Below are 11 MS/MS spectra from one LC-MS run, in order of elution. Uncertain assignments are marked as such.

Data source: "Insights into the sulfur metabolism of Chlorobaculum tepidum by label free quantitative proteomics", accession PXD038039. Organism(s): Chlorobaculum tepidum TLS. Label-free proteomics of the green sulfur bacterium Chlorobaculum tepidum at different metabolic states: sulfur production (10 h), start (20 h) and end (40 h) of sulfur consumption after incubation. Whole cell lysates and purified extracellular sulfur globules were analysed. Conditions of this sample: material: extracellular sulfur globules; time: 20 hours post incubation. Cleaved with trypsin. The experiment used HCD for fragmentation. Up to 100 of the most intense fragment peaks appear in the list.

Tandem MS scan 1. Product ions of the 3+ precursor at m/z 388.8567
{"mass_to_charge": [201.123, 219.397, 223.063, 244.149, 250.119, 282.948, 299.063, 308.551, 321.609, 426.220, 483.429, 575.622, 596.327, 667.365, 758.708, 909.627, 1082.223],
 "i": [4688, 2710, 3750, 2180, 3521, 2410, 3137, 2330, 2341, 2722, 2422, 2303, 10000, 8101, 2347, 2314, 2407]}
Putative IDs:
- YGNYAGLNHR 0.90
Elemental formula: C51H73N17O15 | Theoretical neutral mass: 1163.5472 Da | Precursor mass error: +0.9 ppm | Matched intensity: 35%
Ions assigned: 426.22 = y3, 596.33 = y5, 667.37 = y6

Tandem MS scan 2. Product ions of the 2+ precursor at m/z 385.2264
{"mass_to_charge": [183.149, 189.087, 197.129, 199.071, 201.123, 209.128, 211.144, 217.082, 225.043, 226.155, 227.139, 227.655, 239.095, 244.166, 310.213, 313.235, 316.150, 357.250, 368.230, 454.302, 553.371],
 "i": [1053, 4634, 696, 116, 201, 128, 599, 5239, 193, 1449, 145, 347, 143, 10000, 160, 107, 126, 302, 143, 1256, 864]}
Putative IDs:
- SEVPIPK 0.99
Elemental formula: C35H60N8O11 | Theoretical neutral mass: 768.4382 Da | Precursor mass error: +0.1 ppm | Matched intensity: 97%
Ions assigned: 183.15 = internal-PI-CO, 189.09 = a2, 197.13 = internal-VP, 199.07 = b2-H2O, 211.14 = internal-PI, 217.08 = b2, 226.16 = y2-H2O, 227.14 = y2-NH3, 227.66 = y4(2+), 244.17 = y2, 310.21 = internal-VPI, 316.15 = b3, 357.25 = y3, 454.30 = y4, 553.37 = y5

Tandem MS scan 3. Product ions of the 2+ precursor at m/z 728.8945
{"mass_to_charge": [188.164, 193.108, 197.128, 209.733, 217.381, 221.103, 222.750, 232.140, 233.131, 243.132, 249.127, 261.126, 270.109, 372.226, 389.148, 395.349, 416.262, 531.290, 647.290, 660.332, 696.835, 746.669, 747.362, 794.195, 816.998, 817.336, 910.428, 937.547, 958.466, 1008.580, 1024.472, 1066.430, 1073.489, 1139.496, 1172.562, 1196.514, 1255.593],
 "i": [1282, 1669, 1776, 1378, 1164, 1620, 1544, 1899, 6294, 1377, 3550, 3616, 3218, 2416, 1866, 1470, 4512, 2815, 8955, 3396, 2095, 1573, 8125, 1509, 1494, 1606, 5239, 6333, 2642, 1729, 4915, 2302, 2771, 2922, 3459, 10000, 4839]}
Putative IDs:
- ISM[+15.9949]TAPVLQQPQK 0.90
Elemental formula: C63H109N17O20S | Theoretical neutral mass: 1455.7756 Da | Precursor mass error: -0.8 ppm | Matched intensity: 9%
Ions assigned: 372.23 = y3, 937.55 = y8, 1008.58 = y9
Further peaks fit a co-eluting peptide: YPGDNYSEDLQR [z=2] - 416.26 = y3, 531.29 = y4, 660.33 = y5, 747.36 = y6, 910.43 = y7, 1024.47 = y8, 1139.50 = y9, 1196.51 = y10

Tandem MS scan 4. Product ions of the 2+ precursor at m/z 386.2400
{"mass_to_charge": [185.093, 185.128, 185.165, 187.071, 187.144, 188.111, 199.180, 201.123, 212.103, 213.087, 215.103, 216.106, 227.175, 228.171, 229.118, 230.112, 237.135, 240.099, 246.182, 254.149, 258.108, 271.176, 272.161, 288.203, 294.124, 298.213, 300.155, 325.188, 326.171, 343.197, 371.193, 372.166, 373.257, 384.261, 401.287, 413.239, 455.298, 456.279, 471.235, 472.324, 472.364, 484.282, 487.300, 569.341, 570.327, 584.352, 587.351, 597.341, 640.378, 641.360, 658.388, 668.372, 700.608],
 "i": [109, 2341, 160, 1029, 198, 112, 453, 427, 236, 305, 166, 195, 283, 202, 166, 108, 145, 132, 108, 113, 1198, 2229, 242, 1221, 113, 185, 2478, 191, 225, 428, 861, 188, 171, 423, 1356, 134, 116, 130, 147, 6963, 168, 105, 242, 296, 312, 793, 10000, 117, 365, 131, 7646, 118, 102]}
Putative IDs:
- LADALIR 0.99
Elemental formula: C34H62N10O10 | Theoretical neutral mass: 770.4650 Da | Precursor mass error: +0.5 ppm | Matched intensity: 88%
Ions assigned: 185.13 = b2, 187.07 = internal-AD, 199.18 = internal-LI-CO, 227.18 = internal-LI, 258.11 = internal-ADA, 271.18 = y2-NH3, 272.16 = a3, 288.20 = y2, 298.21 = internal-ALI, 300.16 = b3, 343.20 = a4, 371.19 = b4, 384.26 = y3-NH3, 401.29 = y3, 413.24 = internal-DALI, 455.30 = y4-NH3, 472.32 = y4, 569.34 = y5-H2O, 570.33 = y5-NH3, 587.35 = y5, 640.38 = y6-H2O, 641.36 = y6-NH3, 658.39 = y6

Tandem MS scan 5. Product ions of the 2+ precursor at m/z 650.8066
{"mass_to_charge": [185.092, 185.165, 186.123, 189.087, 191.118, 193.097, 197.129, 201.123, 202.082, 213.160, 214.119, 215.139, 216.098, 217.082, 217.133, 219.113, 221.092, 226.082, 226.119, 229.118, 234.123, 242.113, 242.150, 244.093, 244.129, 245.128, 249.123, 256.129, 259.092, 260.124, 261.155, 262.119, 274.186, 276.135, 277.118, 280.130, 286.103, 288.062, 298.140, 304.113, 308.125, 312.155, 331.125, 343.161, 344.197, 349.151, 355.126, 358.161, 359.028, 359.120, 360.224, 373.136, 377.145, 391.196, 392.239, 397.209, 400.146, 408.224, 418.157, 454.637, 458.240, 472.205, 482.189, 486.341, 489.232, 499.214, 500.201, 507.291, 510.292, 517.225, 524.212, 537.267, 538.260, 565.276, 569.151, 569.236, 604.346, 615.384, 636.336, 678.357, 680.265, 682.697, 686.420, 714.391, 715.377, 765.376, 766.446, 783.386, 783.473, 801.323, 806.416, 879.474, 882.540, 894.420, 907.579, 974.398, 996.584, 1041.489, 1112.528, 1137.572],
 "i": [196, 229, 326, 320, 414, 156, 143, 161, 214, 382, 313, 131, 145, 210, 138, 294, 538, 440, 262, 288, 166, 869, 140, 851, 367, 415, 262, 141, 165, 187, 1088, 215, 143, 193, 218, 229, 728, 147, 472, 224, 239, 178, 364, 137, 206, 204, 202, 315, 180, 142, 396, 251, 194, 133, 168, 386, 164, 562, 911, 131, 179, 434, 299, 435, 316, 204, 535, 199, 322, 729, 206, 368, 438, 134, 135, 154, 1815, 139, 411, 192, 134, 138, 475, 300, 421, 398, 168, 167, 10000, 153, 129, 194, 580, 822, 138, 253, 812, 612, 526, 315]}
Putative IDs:
- STAFEEVEFNK 0.99
Elemental formula: C58H85N13O21 | Theoretical neutral mass: 1299.5983 Da | Precursor mass error: +0.3 ppm | Matched intensity: 16%
Ions assigned: 189.09 = b2, 242.11 = b3-H2O, 244.13 = y2-NH3, 260.12 = b3, 261.16 = y2, 391.20 = y3-NH3, 408.22 = y3, 537.27 = y4, 636.34 = y5, 765.38 = y6, 894.42 = y7, 1041.49 = y8, 1112.53 = y9
Further peaks fit a co-eluting peptide: SSENVPAEVLVR [z=2] - 274.19 = y2, 304.11 = b3, 418.16 = b4, 486.34 = y4, 517.23 = b5, 615.38 = y5, 686.42 = y6, 783.47 = y7, 882.54 = y8, 996.58 = y9

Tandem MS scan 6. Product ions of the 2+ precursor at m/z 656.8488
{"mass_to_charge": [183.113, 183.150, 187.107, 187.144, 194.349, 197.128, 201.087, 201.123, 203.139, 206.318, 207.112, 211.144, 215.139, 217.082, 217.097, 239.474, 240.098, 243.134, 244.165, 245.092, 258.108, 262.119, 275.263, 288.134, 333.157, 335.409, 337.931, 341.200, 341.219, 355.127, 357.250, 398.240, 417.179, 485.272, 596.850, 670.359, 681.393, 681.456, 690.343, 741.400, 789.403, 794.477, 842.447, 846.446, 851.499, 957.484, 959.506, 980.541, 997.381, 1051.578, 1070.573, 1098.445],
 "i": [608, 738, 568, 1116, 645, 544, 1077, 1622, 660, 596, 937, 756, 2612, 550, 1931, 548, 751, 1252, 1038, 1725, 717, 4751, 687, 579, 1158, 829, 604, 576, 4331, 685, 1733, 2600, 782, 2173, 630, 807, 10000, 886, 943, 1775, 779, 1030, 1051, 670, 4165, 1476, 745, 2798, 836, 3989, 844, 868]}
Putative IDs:
- FNAEGLPVSGPPK 0.99
Elemental formula: C60H93N15O18 | Theoretical neutral mass: 1311.6823 Da | Precursor mass error: +0.6 ppm | Matched intensity: 59%
Ions assigned: 183.15 = internal-LP-CO, 187.11 = internal-VS, 197.13 = internal-PV, 201.09 = internal-AE, 211.14 = internal-LP, 240.10 = internal-AEG-H2O, 244.17 = y2, 245.09 = b2-NH3, 258.11 = internal-AEG, 262.12 = b2, 333.16 = b3, 341.20 = y7(2+), 341.22 = y3, 398.24 = y4, 485.27 = y5, 681.39 = y7, 794.48 = y8, 851.50 = y9, 980.54 = y10, 1051.58 = y11

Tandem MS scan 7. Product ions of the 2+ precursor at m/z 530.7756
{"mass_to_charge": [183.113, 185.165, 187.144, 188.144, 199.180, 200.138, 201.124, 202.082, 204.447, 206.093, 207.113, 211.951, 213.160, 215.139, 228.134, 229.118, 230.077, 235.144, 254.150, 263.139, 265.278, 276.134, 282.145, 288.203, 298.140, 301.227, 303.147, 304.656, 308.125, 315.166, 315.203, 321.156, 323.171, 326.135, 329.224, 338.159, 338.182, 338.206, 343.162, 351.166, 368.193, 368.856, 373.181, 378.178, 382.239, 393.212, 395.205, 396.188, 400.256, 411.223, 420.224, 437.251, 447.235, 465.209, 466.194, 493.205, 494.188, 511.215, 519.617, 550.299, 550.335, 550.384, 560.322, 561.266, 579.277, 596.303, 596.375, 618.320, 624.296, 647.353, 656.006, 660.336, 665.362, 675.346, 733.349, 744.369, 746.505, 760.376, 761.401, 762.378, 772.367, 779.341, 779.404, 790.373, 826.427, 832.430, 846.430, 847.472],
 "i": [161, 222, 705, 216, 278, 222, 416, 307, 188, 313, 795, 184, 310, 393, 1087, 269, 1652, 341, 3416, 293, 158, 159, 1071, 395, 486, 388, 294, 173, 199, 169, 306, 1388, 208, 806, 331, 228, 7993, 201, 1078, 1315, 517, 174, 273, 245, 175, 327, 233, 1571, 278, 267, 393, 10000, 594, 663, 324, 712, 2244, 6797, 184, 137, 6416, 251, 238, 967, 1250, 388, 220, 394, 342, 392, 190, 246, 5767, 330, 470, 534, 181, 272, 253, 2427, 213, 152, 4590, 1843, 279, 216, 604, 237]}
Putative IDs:
- [-17.0265]-QGINDIVYR 0.99
Elemental formula: C47H73N13O15 | Theoretical neutral mass: 1059.5349 Da | Precursor mass error: +1.6 ppm | Matched intensity: 74%
Ions assigned: 185.17 = internal-IV-CO, 200.14 = internal-IN-CO, 201.12 = internal-DI-CO, 202.08 = internal-ND-CO, 213.16 = internal-IV, 228.13 = internal-IN, 229.12 = internal-DI, 230.08 = internal-ND, 235.14 = internal-VY-CO, 254.15 = a3, 263.14 = internal-VY, 282.15 = b3, 321.16 = y2-NH3, 338.18 = y2, 343.16 = internal-IND, 368.19 = a4, 378.18 = b4-H2O, 396.19 = b4, 420.22 = y3-NH3, 437.25 = y3, 493.21 = b5-H2O, 494.19 = b5-NH3, 511.22 = b5, 550.34 = y4, 596.30 = a6, 624.30 = b6, 647.35 = y5-H2O, 665.36 = y5, 761.40 = y6-H2O, 762.38 = y6-NH3, 779.40 = y6

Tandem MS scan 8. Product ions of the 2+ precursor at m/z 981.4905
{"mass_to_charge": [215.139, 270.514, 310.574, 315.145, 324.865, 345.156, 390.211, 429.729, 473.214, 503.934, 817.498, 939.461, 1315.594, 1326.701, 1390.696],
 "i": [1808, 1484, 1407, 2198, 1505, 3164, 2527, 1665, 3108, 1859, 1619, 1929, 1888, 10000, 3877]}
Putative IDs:
- TGWQVPVM[+15.9949]VSGTVVDASGR 0.60
Ions assigned: 345.16 = b3, 390.21 = y4, 473.21 = b4, 1326.70 = y14-CH4SO, 1390.70 = y14

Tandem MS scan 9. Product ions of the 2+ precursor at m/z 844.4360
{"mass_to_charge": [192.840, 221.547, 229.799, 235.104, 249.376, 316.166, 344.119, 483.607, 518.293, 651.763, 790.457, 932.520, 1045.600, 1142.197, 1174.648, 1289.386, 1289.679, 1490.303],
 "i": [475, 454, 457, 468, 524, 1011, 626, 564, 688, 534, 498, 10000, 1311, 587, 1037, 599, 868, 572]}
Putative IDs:
- GINNDEIPAFVELTR 0.90
Elemental formula: C74H118N20O25 | Theoretical neutral mass: 1686.8577 Da | Precursor mass error: -0.1 ppm | Matched intensity: 73%
Ions assigned: 316.17 = internal-PAF, 344.12 = internal-NND, 518.29 = y4, 932.52 = y8, 1045.60 = y9, 1174.65 = y10, 1289.68 = y11

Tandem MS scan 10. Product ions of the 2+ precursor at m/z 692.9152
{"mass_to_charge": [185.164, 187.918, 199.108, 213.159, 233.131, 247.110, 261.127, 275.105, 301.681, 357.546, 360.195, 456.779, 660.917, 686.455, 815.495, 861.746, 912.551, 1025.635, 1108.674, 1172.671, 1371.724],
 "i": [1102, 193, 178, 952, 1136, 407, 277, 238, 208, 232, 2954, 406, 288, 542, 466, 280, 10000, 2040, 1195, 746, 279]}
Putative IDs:
- IVM[+15.9949]LPETIALLR 0.90
Elemental formula: C63H113N15O17S | Theoretical neutral mass: 1383.8160 Da | Precursor mass error: -0.1 ppm | Matched intensity: 93%
Ions assigned: 185.16 = a2, 213.16 = b2, 233.13 = internal-M[+15.9949]L-CO, 247.11 = internal-VM[+15.9949], 261.13 = internal-M[+15.9949]L, 360.20 = b3, 456.78 = y8(2+), 660.92 = precursor-CH4SO(2+), 686.46 = y6, 815.50 = y7, 912.55 = y8, 1025.64 = y9, 1108.67 = y10-CH4SO, 1172.67 = y10

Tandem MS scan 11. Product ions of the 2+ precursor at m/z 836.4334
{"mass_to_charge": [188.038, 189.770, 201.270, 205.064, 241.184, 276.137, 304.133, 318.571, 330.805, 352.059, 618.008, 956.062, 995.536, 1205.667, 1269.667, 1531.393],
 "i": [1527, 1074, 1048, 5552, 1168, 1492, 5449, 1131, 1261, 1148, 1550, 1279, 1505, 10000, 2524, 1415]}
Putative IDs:
- GM[+15.9949]VVPITM[+15.9949]LFQFTR 0.60
Ions assigned: 205.06 = b2, 276.14 = a3, 304.13 = b3, 995.54 = y8-CH4SO, 1205.67 = y10-CH4SO, 1269.67 = y10